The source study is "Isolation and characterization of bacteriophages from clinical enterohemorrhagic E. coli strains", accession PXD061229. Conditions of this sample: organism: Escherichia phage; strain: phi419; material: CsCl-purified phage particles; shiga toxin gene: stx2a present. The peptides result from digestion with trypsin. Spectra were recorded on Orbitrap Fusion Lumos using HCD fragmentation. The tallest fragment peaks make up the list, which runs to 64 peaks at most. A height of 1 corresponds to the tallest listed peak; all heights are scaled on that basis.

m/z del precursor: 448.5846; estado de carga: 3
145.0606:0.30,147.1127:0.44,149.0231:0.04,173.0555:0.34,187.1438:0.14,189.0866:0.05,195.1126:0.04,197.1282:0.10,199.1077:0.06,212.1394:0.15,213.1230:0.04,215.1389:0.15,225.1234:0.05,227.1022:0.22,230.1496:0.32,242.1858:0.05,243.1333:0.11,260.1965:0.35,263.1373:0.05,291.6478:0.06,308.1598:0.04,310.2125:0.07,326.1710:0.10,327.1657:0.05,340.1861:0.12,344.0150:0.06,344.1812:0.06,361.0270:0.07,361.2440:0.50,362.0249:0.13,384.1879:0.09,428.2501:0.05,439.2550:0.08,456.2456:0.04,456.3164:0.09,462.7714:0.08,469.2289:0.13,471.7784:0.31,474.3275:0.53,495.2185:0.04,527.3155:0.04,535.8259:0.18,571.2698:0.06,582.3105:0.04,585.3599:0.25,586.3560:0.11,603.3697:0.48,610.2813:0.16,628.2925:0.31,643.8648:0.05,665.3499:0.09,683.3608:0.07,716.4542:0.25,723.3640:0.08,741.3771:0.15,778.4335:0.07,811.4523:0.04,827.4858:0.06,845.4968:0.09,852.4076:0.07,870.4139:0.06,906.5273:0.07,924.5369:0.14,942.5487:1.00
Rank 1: GDTKPELELTLK
Est. probability: 99%
Mods: none | Molecular formula: C59H102N14O21 | Theoretical neutral mass: 1342.7344 Da | Precursor error: -1.8 ppm | Bond coverage: 11 of 11 | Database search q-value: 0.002 | Neutral mass: 1342.732 Da | Cleavage: one end was not made by the enzyme
Peaks accounted for:
145.0606	a2+
147.1127	y1+
173.0555	b2+
187.1438	int LT-CO
197.1282	int LT-H2O
199.1077	int PE-CO
212.1394	int TK-H2O
215.1389	int LT
225.1234	int EL-H2O
227.1022	int PE
230.1496	int TK
242.1858	y2-H2O+
243.1333	int EL
260.1965	y2+
326.1710	int ELT-H2O
340.1861	int PEL
344.1812	int ELT
361.2440	y3+
384.1879	b4-H2O+
456.2456	int TKPE
456.3164	y4-H2O+
462.7714	y8-H2O++
469.2289	int PELE
471.7784	y8++
474.3275	y4+
527.3155	y9-NH3++
535.8259	y9++
582.3105	int PELEL
585.3599	y5-H2O+
603.3697	y5+
610.2813	b6-H2O+
628.2925	b6+
643.8648	y11++
683.3608	int PELELT
716.4542	y6+
723.3640	b7-H2O+
741.3771	b7+
827.4858	y7-H2O+
845.4968	y7+
852.4076	b8-H2O+
870.4139	b8+
924.5369	y8-H2O+
942.5487	y8+